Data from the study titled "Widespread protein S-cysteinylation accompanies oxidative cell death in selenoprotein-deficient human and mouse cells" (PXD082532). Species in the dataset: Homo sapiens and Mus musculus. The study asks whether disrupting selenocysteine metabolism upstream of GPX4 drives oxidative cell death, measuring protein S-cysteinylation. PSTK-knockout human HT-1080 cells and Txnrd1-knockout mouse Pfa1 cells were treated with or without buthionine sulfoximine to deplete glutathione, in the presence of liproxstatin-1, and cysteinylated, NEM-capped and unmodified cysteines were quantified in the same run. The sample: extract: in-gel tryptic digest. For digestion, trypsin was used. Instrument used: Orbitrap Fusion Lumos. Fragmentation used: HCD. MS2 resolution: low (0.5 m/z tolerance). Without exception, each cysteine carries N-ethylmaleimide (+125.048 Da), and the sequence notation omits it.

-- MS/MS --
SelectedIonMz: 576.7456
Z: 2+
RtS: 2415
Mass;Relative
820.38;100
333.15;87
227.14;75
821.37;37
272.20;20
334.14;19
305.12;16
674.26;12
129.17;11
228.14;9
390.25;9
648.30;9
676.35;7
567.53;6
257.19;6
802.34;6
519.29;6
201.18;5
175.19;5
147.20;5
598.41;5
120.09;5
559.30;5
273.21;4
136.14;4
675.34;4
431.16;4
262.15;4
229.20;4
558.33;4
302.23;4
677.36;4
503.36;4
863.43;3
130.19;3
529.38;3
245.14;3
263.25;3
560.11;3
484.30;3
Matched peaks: y1 (175.19), y2 (262.15), y3 (333.15), b2 (201.18), b5 (558.33), b7 (820.38), y2-NH3 (245.14), b7-H2O (802.34), a3 (302.23), a8 (863.43), b7 isotope (821.37)
Peptide candidates:
- EAEVEDM[Oxidation]ASR, 40%
- DQM[Oxidation]AATEQDK, 15%
- none of these, 45%
Different peptides fit this precursor.